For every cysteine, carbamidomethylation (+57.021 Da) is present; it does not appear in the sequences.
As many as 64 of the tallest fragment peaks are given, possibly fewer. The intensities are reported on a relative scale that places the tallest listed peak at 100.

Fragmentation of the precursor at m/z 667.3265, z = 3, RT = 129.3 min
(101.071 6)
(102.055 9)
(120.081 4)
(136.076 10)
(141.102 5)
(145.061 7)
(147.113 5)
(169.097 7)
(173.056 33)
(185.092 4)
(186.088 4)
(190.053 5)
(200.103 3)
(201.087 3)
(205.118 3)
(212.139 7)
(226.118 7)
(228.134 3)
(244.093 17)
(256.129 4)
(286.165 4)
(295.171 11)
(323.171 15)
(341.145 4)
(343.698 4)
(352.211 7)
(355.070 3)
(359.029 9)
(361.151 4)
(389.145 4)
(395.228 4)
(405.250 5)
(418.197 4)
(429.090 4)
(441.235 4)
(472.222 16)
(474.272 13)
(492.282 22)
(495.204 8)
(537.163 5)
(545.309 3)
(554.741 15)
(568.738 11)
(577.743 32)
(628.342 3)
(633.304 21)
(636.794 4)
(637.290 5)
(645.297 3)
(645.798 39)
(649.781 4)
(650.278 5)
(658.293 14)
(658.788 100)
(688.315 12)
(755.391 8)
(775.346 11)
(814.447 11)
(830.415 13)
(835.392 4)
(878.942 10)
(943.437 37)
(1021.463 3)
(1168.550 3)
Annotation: y9 = 943.437; b1 = 173.056; internal-PPPLS = 492.282; y12^2 = 633.304; b2 = 244.093; y9^2 = 472.222; internal-PPQ = 323.171; y16^2 = 830.415; y6 = 688.315; y7 = 775.346; y17^2 = 878.942; Imm-E = 102.055; a1 = 145.061; Imm-Q = 101.071; internal-PPPL = 405.250; y1 = 147.113; internal-PAS = 256.129; internal-PPLS = 395.228; b3 = 341.145; y11 = 1168.550
Candidates, best first:
1. (carb)-EAPPPLSPPQPASPAEEDK (prob. 99%)
Modified residues: carbamylation on the N-terminus | Elemental formula: C87H134N22O32 | Mass error: +2.1 ppm | Matched intensity: 38% | Protein match: Glucosidase 2 subunit beta (PRKCSH, P14314) | Position in protein: 337-355 | Neutral mass: 1998.958 Da

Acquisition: The sample comes from Homo sapiens. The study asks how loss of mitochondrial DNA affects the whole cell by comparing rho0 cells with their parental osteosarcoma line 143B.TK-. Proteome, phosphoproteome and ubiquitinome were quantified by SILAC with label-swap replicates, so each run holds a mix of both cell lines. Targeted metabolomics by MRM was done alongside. Fragmentation | HCD.